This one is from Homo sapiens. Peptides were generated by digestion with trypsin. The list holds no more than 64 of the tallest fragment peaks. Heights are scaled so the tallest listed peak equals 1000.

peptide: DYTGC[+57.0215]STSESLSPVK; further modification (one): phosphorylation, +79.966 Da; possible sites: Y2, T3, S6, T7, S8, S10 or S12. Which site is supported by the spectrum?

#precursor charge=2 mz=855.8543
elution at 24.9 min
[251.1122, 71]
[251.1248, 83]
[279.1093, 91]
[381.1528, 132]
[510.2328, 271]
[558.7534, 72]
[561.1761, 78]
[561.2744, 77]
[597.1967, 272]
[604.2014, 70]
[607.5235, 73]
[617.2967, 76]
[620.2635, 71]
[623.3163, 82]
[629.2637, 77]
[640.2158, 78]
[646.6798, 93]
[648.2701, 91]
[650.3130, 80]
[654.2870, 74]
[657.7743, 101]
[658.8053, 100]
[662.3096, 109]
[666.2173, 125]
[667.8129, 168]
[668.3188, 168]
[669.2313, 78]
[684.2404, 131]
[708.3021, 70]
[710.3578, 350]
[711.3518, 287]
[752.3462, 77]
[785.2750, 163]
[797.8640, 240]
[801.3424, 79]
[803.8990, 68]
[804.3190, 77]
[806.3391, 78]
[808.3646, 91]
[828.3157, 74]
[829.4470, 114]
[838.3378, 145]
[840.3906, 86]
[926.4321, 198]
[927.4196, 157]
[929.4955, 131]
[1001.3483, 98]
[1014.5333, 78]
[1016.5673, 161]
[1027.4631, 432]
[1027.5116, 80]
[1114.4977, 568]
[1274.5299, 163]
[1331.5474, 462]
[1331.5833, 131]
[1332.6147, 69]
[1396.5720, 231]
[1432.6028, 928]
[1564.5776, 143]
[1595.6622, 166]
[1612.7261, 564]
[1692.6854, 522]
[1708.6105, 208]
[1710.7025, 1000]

The site turns out to be S12: DYTGC[+57.0215]STSESLS[+79.9663]PVK. Placement on S12 fits y4 at 510.2328 and y5 at 623.3163; placement on S10 does not. A fit to y4 at 510.2328, y6 at 710.3578 and b9 at 1001.3483 is obtained with S12 and not with S8. Looking at y4 at 510.2328, y6 at 710.3578 and y8 at 926.4321, the match is with S12, not with T7.

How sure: 99%
Fragment ions: 510.2328 (y4), 623.3163 (y5), 710.3578 (y6), 926.4321 (y8), 1027.4631 (y9), 1114.4977 (y10), 1274.5299 (y11), 1331.5474 (y12), 1432.6028 (y13), 1595.6622 (y14), 597.1967 (b5), 785.2750 (b7), 1001.3483 (b9), 1564.5776 (b14), 929.4955 (y9-H3PO4), 629.2637 (y11-NH3++), 617.2967 (y12-H3PO4++), 657.7743 (y12-NH3++), 667.8129 (y13-H3PO4++), 666.2173 (b6-H2O), 668.3188 (y13-H3PO4++ isotope)